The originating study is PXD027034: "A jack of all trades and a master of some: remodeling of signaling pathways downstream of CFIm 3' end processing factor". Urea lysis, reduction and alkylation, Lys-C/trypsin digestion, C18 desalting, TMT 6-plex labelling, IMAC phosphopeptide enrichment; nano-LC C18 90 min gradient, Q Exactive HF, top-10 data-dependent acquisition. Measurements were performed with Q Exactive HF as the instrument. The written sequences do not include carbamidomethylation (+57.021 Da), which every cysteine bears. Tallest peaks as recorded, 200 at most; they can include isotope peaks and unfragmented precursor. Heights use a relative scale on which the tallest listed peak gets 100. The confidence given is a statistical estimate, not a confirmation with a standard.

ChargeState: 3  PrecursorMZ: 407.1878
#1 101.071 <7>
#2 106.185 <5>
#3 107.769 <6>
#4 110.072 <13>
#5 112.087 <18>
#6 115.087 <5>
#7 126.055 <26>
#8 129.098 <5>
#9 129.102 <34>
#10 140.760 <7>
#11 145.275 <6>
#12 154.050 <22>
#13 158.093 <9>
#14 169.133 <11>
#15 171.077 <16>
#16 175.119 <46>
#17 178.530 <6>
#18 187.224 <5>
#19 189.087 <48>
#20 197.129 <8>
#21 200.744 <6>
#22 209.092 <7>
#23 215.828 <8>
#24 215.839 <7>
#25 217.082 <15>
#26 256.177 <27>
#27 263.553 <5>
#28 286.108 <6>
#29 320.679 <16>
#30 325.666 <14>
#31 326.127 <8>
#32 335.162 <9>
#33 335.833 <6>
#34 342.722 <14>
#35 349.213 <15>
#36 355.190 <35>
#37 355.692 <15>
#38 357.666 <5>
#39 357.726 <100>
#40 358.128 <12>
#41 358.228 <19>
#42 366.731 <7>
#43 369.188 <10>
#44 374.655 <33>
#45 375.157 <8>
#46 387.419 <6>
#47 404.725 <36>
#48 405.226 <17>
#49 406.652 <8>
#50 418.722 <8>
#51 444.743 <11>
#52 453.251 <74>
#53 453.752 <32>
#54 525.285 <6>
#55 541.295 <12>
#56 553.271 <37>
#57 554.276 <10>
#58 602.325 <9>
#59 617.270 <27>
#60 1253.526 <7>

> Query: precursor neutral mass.
Mass (neutral) 1218.542 Da, computed as (m/z − 1.00728) × 3.

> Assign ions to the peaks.
453.251 [y8-H3PO4²⁺] | 189.087 [a2] | 175.119 [y1] | 404.725 [y7-H3PO4²⁺] | 355.190 [y6-H3PO4²⁺] | 453.752 [y8-H3PO4²⁺ M+1] | 112.087 [imm. R-NH3] | 405.226 [y7-H3PO4²⁺ M+1] | 320.679 [y5²⁺] | 217.082 [b2] | 355.692 [y6-H3PO4²⁺ M+1] | 369.188 [internal-PRD] | 335.162 [y8³⁺] | 158.093 [y1-NH3] | 525.285 [y4-H2O]

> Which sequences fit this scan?
SEPVS(+79.97)PPRDR
Assignment confidence: confident